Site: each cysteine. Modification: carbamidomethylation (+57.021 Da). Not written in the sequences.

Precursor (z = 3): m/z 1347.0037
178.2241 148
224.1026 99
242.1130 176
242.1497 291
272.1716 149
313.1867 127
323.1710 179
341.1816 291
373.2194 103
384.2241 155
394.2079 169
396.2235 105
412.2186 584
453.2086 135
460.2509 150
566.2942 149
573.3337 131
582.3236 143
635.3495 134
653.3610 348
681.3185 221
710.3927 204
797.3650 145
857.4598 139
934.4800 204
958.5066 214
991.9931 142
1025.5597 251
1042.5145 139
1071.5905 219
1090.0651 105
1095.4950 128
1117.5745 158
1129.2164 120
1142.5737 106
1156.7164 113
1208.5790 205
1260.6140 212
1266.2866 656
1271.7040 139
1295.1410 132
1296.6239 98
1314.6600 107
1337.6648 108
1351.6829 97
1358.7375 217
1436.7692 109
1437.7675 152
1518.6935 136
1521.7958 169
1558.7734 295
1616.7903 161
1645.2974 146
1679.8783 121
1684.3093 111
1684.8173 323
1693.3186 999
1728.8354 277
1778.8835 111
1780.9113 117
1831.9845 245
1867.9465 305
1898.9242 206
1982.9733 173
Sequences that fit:
  LQPGSVAPGN[Deamidated]GEEVISFATVTDSTSAYSSLLTFHLSTPR as its M+1 isotope [0.90]
Mods: deamidation on N10
Theoretical neutral mass: 4036.9906 Da
Intensity explained: 67%
From protein: Inhibin beta E chain (INHBE, P58166)
Position in protein: 79-117
Organism: Homo sapiens
Observed mass: 4037.989 Da (M+1 peak)
Order not fixed by the main ion series: L1-Q2, P3-G4, S5-V6, P8-N10, G11-V14, S16-A18, T19-V20, S25-A26, S29-L30, P38-R39
What each peak is:
224.10: internal PGS-H2O
242.11: internal PGS
242.15: b2
272.17: y2
341.18: internal PGSV
373.22: y3
396.22: b4
412.22: internal PGSVA
460.25: y4
573.33: y5
582.32: b6
635.35: b7-H2O
653.36: b7
710.39: y6
857.46: y7
934.48: y17(2+)
958.51: y8
991.99: y18(2+)
1042.51: y19(2+)
1071.59: y9
1142.57: y21(2+)
1266.29: y37(3+)
1271.70: y11
1295.14: y24(2+)
1351.68: y25(2+)
1358.74: y12
1521.80: y13
1558.77: y29(2+)
1679.88: y15
1684.31: y32-H2O(2+)
1684.82: y32-NH3(2+)
1693.32: y32(2+)
1728.84: y33(2+)
1780.91: y16
1867.95: y17
1898.92: y37(2+)
1982.97: y18

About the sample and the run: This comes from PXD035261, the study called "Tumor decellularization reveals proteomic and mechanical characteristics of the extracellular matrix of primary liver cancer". The sample comes from Homo sapiens. The study characterizes the extracellular matrix of primary liver cancers (hepatocellular carcinoma and cholangiocarcinoma) by decellularizing tumor and adjacent liver tissue and profiling the matrix proteome, alongside mechanical testing. Tumor and adjacent non-tumor matrix scaffolds from patients were analyzed by label-free proteomics, some with repeat injections. Cleavage enzyme: trypsin. MS/MS on Orbitrap Fusion Lumos, fragmentation by HCD.